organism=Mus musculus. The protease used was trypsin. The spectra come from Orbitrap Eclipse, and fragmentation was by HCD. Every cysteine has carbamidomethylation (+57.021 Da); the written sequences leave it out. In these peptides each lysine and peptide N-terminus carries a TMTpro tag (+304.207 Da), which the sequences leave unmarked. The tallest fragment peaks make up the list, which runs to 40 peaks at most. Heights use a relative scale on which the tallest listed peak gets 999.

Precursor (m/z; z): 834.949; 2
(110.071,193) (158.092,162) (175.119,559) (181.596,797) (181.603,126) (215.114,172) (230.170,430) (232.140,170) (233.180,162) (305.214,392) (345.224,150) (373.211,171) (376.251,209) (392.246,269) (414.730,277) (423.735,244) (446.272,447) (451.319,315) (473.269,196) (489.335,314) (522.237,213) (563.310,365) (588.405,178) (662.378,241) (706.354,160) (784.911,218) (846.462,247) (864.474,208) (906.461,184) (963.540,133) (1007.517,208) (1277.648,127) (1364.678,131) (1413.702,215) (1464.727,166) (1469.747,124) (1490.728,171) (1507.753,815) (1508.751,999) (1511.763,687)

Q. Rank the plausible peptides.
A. SGNVTTVMETIGR
Conf.: very high

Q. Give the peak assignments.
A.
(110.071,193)[n/a] (158.092,162)[y1-NH3] (175.119,559)[y1] (181.596,797)[n/a] (181.603,126)[n/a] (215.114,172)[y2-NH3] (230.170,430)[n/a] (232.140,170)[y2] (233.180,162)[n/a] (305.214,392)[tag ion] (345.224,150)[y3] (373.211,171)[n/a] (376.251,209)[n/a] (392.246,269)[b1] (414.730,277)[n/a] (423.735,244)[n/a] (446.272,447)[y4] (451.319,315)[n/a] (473.269,196)[n/a] (489.335,314)[n/a] (522.237,213)[n/a] (563.310,365)[b3] (588.405,178)[n/a] (662.378,241)[b4] (706.354,160)[y6] (784.911,218)[n/a] (846.462,247)[b6-H2O] (864.474,208)[b6] (906.461,184)[y8] (963.540,133)[b7] (1007.517,208)[y9] (1277.648,127)[y12] (1364.678,131)[n/a] (1413.702,215)[n/a] (1464.727,166)[n/a] (1469.747,124)[n/a] (1490.728,171)[n/a] (1507.753,815)[n/a] (1508.751,999)[n/a] (1511.763,687)[n/a]